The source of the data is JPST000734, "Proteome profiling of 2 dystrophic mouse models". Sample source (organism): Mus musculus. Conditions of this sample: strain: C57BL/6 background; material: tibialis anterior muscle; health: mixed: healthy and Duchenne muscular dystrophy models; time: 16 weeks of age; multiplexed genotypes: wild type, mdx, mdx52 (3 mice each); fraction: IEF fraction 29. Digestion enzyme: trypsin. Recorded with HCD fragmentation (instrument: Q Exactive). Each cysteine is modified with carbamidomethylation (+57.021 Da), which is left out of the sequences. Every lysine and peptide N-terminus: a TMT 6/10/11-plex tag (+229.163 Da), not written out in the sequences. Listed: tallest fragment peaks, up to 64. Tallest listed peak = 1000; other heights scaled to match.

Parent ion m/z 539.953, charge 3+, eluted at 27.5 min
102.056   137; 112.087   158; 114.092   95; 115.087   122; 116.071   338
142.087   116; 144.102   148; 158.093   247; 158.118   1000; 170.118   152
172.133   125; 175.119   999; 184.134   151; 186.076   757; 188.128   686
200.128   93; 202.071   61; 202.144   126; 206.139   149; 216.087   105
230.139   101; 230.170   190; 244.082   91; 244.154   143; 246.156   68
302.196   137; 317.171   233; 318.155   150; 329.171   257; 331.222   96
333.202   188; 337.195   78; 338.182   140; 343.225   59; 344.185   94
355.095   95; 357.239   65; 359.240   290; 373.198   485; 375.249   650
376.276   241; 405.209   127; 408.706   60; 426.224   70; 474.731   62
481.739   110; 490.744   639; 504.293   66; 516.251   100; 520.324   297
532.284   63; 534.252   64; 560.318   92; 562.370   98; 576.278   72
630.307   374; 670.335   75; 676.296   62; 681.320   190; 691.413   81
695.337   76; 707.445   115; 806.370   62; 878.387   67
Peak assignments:
| m/z | ion |
|---|---|
| 175.119 | y1 |
| 246.156 | y2 |
| 359.240 | y3 |
| 344.185 | b4++ |
| 408.706 | b5++ |
| 516.251 | b7++ |
| 630.307 | b9++ |
| 158.093 | y1-NH3 |
| 670.335 | b4-NH3 |
| 102.056 | Imm-E |
| 112.087 | Imm-R-NH3 |
| 230.170 | intact tag |
ID: EGRDETNLDLAR
Reliability: almost certain, 98%
Theoretical neutral mass: 1616.8321 Da; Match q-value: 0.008; Residues the ladder does not order: E1-D4, T6-N7, L8-D9